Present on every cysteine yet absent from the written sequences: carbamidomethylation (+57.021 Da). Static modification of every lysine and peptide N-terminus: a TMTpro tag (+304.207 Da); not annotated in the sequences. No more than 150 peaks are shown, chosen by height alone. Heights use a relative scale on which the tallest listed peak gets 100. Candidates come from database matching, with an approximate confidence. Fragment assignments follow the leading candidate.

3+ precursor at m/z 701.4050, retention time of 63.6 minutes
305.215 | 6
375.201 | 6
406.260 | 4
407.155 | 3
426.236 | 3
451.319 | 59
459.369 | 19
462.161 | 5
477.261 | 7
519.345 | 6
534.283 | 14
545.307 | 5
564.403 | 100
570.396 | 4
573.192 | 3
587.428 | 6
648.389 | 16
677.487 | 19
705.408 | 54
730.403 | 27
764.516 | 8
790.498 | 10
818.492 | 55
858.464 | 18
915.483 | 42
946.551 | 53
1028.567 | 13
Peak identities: 305.215 = tag ion, 406.260 = b1+, 407.155 = internal QYD, 451.319 = y1+, 519.345 = b2+, 564.403 = y2+, 648.389 = b3+, 677.487 = y3+, 705.408 = b4+, 764.516 = y4+, 790.498 = a5+, 818.492 = b5+, 946.551 = b6+
Matches:
- TLEGIQYDNSILK - 99%
Molecular formula: C82[13C]14H158N18[15N]4O29; Calculated monoisotopic mass: 2101.1916 Da; Mass error: +0.7 ppm; Explained intensity: 69%; Precursor neutral mass: 2101.193 Da; Stretches of unproven order: Y7-N9

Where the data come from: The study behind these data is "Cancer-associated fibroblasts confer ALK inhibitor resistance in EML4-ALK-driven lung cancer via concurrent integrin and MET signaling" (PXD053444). The sample comes from Homo sapiens. Sample conditions: run type: fraction series; extract: whole proteome (no phospho-enrichment); tmt channels: vehicle (DMSO) or ALK inhibitor (AL1), monoculture or coculture with fibroblasts, 4 replicates each; fraction: 15. The enzyme used for digestion was trypsin. The spectra were recorded on Q Exactive.